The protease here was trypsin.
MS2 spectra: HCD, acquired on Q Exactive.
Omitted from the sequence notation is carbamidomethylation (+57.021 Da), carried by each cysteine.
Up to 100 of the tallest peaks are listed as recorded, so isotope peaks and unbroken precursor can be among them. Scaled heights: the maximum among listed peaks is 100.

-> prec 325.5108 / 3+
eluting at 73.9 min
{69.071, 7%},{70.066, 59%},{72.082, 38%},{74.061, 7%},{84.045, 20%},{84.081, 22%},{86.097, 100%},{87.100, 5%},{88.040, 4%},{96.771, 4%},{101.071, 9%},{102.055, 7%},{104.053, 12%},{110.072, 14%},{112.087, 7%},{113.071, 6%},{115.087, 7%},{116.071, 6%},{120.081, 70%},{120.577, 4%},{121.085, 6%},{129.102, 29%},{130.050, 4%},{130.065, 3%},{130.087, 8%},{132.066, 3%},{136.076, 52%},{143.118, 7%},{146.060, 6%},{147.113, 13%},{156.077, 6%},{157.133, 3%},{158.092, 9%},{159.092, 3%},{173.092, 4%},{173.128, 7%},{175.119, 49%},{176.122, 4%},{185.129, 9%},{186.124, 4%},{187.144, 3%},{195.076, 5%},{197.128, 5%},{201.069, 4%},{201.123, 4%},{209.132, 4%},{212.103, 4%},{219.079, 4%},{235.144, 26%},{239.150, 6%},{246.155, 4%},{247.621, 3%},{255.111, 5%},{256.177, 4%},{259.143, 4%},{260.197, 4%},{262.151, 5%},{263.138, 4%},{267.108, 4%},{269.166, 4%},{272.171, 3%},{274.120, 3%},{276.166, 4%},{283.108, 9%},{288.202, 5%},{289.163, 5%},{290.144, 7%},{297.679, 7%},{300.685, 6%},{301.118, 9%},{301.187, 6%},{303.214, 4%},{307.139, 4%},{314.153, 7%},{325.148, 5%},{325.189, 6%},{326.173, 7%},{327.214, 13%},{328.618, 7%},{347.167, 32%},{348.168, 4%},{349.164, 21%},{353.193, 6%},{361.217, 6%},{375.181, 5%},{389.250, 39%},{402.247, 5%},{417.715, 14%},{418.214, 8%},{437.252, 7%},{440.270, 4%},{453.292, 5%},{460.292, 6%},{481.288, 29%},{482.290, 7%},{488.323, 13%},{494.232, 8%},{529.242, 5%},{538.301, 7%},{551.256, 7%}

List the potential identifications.
VRAPGFGDR (high, 99%)

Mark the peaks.
mz,ion
70.07,immonium P
72.08,immonium V
88.04,immonium D
112.09,immonium R-NH3
120.08,b2-NH3++
158.09,y1-NH3+
175.12,y1+
176.12,y1+ isotope
239.15,b2-NH3+
247.62,y4++
256.18,b2+
290.14,y2+
327.21,b3+
347.17,y3+
348.17,y3+ isotope
453.29,a5+
481.29,b5+
482.29,b5+ isotope
494.23,y4+
551.26,y5+

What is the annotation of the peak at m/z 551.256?
m/z 551.256 is labelled y5+, which refers to the last 5 residues (GFGDR), charge 1+.